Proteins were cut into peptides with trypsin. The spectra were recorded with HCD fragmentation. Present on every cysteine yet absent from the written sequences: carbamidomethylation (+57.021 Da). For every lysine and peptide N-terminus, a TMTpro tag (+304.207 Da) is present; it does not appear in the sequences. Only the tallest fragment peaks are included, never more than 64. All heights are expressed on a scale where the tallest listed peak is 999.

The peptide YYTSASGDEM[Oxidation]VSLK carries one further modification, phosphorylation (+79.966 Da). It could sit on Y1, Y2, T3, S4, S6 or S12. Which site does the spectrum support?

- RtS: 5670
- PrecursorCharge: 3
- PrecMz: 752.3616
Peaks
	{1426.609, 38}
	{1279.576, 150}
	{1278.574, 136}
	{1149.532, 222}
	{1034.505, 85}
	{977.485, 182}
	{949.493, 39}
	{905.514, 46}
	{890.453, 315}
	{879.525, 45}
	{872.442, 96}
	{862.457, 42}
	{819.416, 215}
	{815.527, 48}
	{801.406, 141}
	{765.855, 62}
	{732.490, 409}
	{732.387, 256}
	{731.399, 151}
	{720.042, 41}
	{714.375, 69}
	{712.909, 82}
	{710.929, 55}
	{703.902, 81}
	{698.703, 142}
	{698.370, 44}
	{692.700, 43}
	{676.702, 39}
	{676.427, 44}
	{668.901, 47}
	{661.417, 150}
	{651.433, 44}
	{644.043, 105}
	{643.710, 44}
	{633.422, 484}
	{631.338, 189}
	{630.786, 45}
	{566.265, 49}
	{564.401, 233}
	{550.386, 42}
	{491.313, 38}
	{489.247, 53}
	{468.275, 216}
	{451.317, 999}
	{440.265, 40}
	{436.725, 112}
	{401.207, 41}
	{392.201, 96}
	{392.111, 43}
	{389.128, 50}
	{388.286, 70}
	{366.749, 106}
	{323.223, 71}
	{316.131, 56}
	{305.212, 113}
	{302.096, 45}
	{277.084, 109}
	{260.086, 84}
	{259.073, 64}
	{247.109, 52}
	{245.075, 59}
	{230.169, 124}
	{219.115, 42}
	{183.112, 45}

When tested against y3 at 731.399, b6 at 977.485 and b8 at 1149.532, the placement at S12 holds and the placement at S6 does not. The ions b4 at 819.416, b5 at 890.453 and b8 at 1149.532 fit S12 and not S4. b3 at 732.387, b5 at 890.453 and b8 at 1149.532 can be explained by S12 but not by T3. S12 carries the modification: YYTSASGDEM[Oxidation]VS[Phospho]LK.

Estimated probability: 0.99
Explained peaks:
219.115  internal M[Oxidation]V-CO
245.075  internal DE
247.109  internal M[Oxidation]V
259.073  internal EM[Oxidation]-H2O
260.086  internal SGD
277.084  internal EM[Oxidation]
302.096  internal GDE
305.212  whole tag
366.749  y4-H3PO4^2
389.128  internal SGDE
392.111  internal DEM[Oxidation]
440.265  y5-H3PO4^2
451.317  y1
468.275  b1
564.401  y2
631.338  b2
633.422  y3-H3PO4
714.375  b3-H2O
731.399  y3
732.387  b3
732.490  y4-H3PO4
801.406  b4-H2O
819.416  b4
862.457  a5
872.442  b5-H2O
879.525  y5-H3PO4
890.453  b5
949.493  a6
977.485  b6
1034.505  b7
1149.532  b8
1278.574  b9
1279.576  b9 M+1